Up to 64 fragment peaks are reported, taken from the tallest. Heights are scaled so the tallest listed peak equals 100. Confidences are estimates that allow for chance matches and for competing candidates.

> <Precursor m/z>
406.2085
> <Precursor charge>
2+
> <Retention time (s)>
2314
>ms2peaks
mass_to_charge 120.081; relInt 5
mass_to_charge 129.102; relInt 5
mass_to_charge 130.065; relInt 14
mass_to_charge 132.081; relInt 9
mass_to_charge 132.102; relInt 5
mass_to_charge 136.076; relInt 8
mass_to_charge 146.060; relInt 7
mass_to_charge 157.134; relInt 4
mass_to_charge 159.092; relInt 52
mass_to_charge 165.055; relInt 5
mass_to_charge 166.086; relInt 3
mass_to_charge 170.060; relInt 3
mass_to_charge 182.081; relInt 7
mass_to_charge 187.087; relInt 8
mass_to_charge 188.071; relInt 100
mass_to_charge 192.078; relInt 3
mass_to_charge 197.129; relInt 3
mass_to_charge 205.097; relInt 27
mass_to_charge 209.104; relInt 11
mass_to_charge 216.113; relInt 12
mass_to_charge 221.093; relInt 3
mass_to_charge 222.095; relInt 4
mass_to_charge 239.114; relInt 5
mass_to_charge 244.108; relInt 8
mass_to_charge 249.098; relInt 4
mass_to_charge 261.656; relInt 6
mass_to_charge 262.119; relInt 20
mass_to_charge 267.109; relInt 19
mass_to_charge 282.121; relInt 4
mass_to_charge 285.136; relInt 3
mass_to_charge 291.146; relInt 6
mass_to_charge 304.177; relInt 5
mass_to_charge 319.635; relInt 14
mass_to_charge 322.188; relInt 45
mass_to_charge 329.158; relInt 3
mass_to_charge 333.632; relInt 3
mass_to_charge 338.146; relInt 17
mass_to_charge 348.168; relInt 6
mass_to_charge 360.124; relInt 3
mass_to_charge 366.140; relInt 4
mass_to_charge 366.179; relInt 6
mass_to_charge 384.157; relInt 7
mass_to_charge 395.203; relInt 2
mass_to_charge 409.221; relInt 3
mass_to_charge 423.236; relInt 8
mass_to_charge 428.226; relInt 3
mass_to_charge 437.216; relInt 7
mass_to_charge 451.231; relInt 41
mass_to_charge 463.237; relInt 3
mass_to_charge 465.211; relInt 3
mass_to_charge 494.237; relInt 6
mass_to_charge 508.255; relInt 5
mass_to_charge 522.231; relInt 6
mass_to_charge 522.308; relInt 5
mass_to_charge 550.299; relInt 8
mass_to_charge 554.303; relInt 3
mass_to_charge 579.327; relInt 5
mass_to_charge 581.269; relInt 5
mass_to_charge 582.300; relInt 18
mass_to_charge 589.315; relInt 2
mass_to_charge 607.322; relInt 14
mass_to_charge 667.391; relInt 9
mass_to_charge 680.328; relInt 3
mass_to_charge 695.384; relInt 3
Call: AHELVGW (55%); LAHEVGW (30%)
More than one peptide fits the precursor and some of the fragments.
Explained peaks, taking the likeliest candidate:
  159.092 imm. W
  187.087 y1-H2O
  205.097 y1
  209.104 b2
  244.108 y2-H2O
  262.119 y2
  338.146 b3
  423.236 a4
  451.231 b4
  522.308 a5
  550.299 b5
  579.327 a6
  589.315 b6-H2O
  607.322 b6

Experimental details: The sample comes from Homo sapiens. Digestion enzyme: chymotrypsin. Precursors were fragmented using HCD; instrument: Orbitrap Eclipse.